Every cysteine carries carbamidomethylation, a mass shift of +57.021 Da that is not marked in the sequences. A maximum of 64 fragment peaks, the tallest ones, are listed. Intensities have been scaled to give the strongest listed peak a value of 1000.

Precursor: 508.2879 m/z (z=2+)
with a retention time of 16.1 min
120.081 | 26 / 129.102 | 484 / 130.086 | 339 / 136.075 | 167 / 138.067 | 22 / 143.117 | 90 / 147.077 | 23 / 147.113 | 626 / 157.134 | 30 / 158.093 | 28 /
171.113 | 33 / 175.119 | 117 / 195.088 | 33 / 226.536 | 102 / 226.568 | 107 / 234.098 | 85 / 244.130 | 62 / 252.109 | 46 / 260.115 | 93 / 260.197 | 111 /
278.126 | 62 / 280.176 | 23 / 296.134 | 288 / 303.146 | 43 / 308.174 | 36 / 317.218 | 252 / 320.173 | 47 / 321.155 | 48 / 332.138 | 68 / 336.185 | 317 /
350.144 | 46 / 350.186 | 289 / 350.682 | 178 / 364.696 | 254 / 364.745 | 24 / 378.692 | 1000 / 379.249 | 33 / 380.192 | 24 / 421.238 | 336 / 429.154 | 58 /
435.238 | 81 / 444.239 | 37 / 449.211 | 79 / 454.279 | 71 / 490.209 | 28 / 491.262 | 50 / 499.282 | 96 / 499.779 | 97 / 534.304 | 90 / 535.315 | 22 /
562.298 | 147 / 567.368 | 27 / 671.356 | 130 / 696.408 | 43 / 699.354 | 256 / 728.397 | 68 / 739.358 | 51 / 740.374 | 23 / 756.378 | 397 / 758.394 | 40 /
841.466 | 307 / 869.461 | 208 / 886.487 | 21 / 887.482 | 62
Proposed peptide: YREIHGIK [0.99]
Chemical formula: C46H74N14O12
Bonds covered: 6 of 7
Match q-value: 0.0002
Source protein: Pyruvate, phosphate dikinase (CBS1_01605, A0ABX5QQD2)
Protein's organism: Fervidobacterium changbaicum
Peak annotations: 147.113 y1; 260.197 y2; 317.218 y3; 454.279 y4; 567.368 y5; 696.408 y6; 320.173 b2; 449.211 b3; 562.298 b4; 699.354 b5; 350.186 b5++; 756.378 b6; 378.692 b6++; 869.461 b7; 435.238 b7++; 129.102 y1-H2O; 130.086 y1-NH3; 303.146 b2-NH3; 739.358 b6-NH3; 534.304 a4; 841.466 a7; 499.282 parent-H2O++; 499.779 parent-NH3++; 143.117 internal GI-CO; 171.113 internal GI; 195.088 internal HG; 380.192 internal EIH; 136.075 Imm-Y

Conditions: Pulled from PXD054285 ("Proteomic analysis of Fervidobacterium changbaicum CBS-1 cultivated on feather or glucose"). Organism of origin: Fervidobacterium changbaicum. Sample details: strain: CBS-1; genome: CP026721. The digestion used trypsin. Measured on Orbitrap Exploris 480.